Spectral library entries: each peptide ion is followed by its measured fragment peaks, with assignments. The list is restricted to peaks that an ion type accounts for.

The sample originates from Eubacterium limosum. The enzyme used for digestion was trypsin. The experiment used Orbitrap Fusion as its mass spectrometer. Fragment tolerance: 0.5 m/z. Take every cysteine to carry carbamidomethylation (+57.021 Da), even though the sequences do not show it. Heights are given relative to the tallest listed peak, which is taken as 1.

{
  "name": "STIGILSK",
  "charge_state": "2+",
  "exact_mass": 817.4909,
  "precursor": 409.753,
  "MZ": [161.05, 189.05, 234.12, 284.10, 302.11, 315.87, 347.27, 400.86, 472.26, 473.17, 517.25, 518.32, 630.38, 631.36],
  "y": [0.05, 0.14, 0.03, 0.12, 0.03, 0.06, 0.05, 1.00, 0.04, 0.01, 0.22, 0.06, 0.40, 0.12],
  "ann": ["a2", "b2", "y2", "b3-18", "b3", "y6(2+)", "y3", "parent-18(2+)", "b5", "b5+i", "y5", "y5+i", "y6", "y6+i"]
}
Probability: 99%